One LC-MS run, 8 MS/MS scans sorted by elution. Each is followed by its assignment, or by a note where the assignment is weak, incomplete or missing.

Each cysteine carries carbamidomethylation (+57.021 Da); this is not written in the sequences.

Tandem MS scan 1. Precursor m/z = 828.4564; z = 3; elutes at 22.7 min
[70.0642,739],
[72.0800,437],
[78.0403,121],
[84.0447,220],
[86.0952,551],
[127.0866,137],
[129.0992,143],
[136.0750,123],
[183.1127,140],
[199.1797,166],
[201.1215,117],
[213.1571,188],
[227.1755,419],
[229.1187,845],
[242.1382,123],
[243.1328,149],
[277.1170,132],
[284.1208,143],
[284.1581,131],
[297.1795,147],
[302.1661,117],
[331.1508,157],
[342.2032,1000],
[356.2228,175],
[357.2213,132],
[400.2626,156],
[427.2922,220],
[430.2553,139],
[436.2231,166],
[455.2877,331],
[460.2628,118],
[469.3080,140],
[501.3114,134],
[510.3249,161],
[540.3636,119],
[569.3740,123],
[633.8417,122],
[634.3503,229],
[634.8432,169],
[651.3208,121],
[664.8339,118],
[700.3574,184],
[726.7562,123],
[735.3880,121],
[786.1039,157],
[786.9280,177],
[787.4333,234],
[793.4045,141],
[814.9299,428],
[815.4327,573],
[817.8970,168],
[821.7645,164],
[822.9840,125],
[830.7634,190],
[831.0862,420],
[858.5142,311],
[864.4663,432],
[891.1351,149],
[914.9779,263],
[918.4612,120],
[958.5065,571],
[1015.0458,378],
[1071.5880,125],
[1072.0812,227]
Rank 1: VELLISTVGPEECVVPFLTRPK
Posterior probability: 90%
Modified residues: only the fixed ones; Elemental formula: C113H187N27O33S; Order taken from the database: V1-E2, G9-V15, P16-L18, R20-K22
Interpreted peaks:
m/z 342.2032: b3
m/z 229.1187: b2
m/z 70.0642: immonium P
m/z 815.4327: y14^2+ 13C
m/z 958.5065: y17^2+
m/z 86.0952: immonium L/I
m/z 72.0800: immonium V
m/z 864.4663: y15^2+
m/z 814.9299: y14^2+
m/z 227.1755: int. LL
m/z 1015.0458: y18^2+
m/z 455.2877: b4
m/z 858.5142: y7
m/z 914.9779: y16^2+
m/z 1072.0812: y19^2+ 13C
m/z 84.0447: immonium E-H2O
m/z 427.2922: a4
m/z 199.1797: int. LL-CO
m/z 400.2626: y3
m/z 243.1328: int. EL
m/z 501.3114: y4
m/z 1071.5880: y19^2+
m/z 201.1215: a2

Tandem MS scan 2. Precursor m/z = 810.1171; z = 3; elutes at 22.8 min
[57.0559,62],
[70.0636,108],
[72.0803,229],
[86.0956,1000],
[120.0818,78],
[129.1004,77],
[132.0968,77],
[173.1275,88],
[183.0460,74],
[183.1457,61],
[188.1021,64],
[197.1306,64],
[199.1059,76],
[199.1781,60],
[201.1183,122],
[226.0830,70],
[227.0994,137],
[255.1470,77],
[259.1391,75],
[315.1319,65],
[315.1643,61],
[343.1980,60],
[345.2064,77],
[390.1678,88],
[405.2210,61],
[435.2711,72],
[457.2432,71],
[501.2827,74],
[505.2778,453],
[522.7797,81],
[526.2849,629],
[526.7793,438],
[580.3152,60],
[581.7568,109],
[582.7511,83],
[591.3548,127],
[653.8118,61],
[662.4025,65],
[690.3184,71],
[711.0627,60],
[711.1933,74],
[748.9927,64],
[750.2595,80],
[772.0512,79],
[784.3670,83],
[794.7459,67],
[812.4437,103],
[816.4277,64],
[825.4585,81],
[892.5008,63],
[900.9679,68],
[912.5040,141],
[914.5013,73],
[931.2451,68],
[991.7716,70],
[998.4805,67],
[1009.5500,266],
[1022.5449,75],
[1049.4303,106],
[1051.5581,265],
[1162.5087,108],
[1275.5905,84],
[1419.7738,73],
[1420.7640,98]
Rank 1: LHLAGVSVNPNGLFPPVEFPAPR
Posterior probability: 60%
Runners-up: something unlisted 40%
Interpreted peaks:
m/z 86.0956: immonium L/I
m/z 505.2778: y9^2+
m/z 1009.5500: y9
m/z 72.0803: immonium V
m/z 912.5040: y8
m/z 591.3548: b6
m/z 70.0636: immonium P
m/z 120.0818: immonium F
m/z 255.1470: y2-NH3
m/z 1419.7738: b14
m/z 435.2711: b4
m/z 315.1643: int. AGVS
m/z 580.3152: b12^2+
m/z 343.1980: int. GVSV

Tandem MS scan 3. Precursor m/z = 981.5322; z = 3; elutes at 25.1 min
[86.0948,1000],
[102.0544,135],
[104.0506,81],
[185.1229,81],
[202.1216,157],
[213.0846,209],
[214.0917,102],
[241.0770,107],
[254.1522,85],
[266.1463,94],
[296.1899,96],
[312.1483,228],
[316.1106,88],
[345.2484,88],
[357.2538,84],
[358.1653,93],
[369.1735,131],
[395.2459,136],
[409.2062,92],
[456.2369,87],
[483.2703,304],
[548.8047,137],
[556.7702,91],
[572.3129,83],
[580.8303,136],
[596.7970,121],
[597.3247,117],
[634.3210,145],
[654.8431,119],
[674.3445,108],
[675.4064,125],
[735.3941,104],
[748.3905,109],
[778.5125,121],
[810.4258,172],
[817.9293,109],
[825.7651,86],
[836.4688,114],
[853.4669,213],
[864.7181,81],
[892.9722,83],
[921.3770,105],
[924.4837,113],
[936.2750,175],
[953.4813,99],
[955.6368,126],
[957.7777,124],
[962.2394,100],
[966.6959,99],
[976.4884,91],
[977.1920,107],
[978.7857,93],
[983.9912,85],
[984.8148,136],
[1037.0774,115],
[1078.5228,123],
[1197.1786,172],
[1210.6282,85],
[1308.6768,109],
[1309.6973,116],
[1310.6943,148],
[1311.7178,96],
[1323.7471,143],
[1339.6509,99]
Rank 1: HLQGSVLTFIGGLPDVPVTSAPVTAFYR
Posterior probability: 60%
Runners-up: something unlisted 40%
Interpreted peaks:
m/z 86.0948: immonium L/I
m/z 483.2703: b9-H2O^2+
m/z 853.4669: y7
m/z 810.4258: y15^2+
m/z 1323.7471: b13
m/z 548.8047: b10^2+
m/z 654.8431: y12^2+
m/z 597.3247: b12-NH3^2+
m/z 836.4688: b8
m/z 924.4837: y8
m/z 1308.6768: y12
m/z 409.2062: int. PDVP

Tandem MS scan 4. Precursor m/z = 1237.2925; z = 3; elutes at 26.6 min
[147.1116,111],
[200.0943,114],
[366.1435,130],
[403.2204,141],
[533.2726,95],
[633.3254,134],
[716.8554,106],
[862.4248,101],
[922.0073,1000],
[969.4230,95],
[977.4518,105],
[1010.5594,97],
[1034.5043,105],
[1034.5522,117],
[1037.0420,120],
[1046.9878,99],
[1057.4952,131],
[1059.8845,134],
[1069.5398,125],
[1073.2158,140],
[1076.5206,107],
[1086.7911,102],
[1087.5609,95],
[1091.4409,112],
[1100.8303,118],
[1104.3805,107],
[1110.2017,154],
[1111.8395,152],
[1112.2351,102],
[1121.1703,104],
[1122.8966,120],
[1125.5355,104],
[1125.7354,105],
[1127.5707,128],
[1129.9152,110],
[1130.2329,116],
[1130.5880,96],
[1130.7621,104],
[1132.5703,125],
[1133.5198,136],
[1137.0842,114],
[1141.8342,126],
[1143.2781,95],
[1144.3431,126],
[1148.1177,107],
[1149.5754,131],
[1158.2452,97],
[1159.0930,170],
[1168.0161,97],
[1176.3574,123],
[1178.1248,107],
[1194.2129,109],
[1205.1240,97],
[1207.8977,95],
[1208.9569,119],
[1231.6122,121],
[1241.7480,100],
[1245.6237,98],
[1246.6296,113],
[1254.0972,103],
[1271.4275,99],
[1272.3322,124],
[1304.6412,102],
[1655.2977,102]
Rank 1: GLQDLKQQVEGAAQEAVTAAGAAAQQVVDQTTEAGQK
Posterior probability: 60%
Runners-up: something unlisted 40%
Interpreted peaks:
m/z 633.3254: y6
m/z 1231.6122: p-NH3^3+
m/z 147.1116: y1
m/z 1076.5206: y10
m/z 977.4518: y9
m/z 862.4248: y8
m/z 1010.5594: b9

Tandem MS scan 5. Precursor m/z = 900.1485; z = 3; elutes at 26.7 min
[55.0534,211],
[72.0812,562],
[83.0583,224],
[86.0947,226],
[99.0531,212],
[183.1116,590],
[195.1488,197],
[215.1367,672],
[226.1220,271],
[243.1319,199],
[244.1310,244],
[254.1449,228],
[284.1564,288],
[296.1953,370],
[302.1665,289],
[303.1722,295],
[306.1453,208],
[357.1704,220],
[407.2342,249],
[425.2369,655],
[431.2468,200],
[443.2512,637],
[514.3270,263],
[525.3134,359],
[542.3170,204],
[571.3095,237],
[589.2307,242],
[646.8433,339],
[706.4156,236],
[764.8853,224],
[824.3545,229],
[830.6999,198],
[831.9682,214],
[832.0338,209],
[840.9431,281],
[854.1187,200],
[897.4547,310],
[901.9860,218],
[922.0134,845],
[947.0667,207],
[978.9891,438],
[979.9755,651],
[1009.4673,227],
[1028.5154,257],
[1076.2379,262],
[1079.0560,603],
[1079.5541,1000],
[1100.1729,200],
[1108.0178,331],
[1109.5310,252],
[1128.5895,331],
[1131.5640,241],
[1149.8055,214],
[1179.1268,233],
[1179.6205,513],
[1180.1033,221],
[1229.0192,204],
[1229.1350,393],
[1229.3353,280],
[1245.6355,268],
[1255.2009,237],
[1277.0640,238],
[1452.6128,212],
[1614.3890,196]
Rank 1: ELVTVTVYNLGTAINTLSSEFDRR
Posterior probability: 90%
Modified residues: none; Elemental formula: C118H192N32O40; Order taken from the database: E1-L2, N9-R24
Interpreted peaks:
m/z 1079.5541: y19^2+ 13C
m/z 215.1367: a2
m/z 425.2369: b4-H2O
m/z 443.2512: b4
m/z 1079.0560: y19^2+
m/z 72.0812: immonium V
m/z 1179.6205: y21^2+ 13C
m/z 978.9891: y17^2+
m/z 1128.5895: y20^2+
m/z 897.4547: y16^2+
m/z 1028.5154: y18^2+
m/z 1179.1268: y21^2+
m/z 86.0947: immonium L/I
m/z 542.3170: b5
m/z 243.1319: b2

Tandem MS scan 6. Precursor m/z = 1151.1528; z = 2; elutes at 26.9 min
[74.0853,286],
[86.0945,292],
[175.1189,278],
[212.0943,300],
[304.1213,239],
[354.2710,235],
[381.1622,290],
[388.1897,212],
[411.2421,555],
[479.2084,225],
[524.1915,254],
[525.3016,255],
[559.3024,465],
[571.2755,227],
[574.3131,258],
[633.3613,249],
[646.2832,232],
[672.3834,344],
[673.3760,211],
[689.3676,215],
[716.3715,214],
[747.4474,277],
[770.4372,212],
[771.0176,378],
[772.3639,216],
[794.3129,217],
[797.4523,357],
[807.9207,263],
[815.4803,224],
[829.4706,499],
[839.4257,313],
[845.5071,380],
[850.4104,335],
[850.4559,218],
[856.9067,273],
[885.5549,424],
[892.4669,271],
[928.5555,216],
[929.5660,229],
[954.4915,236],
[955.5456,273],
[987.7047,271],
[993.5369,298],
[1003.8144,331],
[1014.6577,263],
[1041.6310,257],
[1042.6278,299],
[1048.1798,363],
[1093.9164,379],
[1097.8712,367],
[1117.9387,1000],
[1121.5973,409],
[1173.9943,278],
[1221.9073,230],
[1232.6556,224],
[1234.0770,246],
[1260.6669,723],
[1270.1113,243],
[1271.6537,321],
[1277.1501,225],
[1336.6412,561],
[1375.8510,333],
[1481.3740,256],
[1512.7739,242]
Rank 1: VGVPVSYLLIPAASYVLPEVSK
Posterior probability: 60%
Runners-up: something unlisted 40%
Interpreted peaks:
m/z 1260.6669: y12
m/z 559.3024: y5
m/z 797.4523: b8-H2O
m/z 672.3834: y6
m/z 1042.6278: b10 13C
m/z 86.0945: immonium L/I
m/z 1041.6310: b10
m/z 929.5660: b9 13C
m/z 815.4803: b8
m/z 928.5555: b9

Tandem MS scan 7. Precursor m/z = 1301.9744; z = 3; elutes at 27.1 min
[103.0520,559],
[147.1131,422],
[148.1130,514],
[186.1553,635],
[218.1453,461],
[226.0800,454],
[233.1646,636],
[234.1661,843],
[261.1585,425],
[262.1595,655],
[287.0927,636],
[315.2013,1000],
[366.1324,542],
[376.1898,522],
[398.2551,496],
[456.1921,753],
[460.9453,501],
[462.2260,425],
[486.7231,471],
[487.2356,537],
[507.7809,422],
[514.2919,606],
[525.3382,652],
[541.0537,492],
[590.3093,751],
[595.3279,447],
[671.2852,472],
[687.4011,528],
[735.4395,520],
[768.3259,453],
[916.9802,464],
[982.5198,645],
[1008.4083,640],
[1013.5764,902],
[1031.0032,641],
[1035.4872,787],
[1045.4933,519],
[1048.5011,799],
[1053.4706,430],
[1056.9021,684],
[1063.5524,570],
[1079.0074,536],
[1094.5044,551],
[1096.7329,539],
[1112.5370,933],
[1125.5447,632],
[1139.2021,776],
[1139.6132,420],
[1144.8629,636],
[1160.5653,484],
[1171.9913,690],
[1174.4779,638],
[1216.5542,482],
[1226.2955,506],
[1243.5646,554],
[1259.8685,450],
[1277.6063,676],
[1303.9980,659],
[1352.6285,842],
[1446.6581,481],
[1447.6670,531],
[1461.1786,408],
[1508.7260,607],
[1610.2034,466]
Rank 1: FLDLTDAIEEGTLDAIDHSDFQDTDIPYEVPLPAK
Posterior probability: 60%
Runners-up: something unlisted 40%
Interpreted peaks:
m/z 315.2013: y3
m/z 1013.5764: y9
m/z 590.3093: b5
m/z 525.3382: y5
m/z 233.1646: a2
m/z 376.1898: b3
m/z 735.4395: y7-H2O
m/z 261.1585: b2
m/z 147.1131: y1

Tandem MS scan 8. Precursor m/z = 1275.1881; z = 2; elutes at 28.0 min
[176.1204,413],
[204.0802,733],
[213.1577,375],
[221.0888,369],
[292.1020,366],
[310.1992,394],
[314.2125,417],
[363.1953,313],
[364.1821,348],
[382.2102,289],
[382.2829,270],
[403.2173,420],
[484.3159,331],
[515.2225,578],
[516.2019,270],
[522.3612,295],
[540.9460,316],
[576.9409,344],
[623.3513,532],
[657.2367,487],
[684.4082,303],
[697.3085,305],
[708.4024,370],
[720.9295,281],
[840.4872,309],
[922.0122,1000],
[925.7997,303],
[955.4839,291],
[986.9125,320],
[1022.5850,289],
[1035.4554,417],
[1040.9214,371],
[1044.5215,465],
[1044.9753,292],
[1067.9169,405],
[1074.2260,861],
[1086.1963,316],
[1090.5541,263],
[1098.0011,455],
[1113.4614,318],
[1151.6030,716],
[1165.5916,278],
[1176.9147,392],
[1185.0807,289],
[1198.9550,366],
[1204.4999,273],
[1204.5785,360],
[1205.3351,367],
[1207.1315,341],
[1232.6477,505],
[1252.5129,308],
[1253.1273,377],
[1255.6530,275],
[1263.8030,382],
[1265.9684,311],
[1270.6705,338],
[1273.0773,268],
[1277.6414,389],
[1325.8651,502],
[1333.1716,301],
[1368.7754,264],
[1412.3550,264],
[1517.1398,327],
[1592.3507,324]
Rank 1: VLITLGDQDIDLSPSFVIFLSTR
Posterior probability: 60%
Runners-up: something unlisted 40%
Interpreted peaks:
m/z 623.3513: y5
m/z 213.1577: b2
m/z 363.1953: y3
m/z 840.4872: b8
m/z 522.3612: b5-H2O
m/z 1165.5916: b11-H2O

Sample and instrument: Origin (species): Sus scrofa domesticus. The sample: strain: Large White x Landrace crossbred sows; time: day 6 after onset of estrus or insemination; method: Agilent 6550 Q-TOF, reversed-phase C18, positive ESI, auto MS/MS. Proteins were proteolysed with trypsin. Frag. method: CID.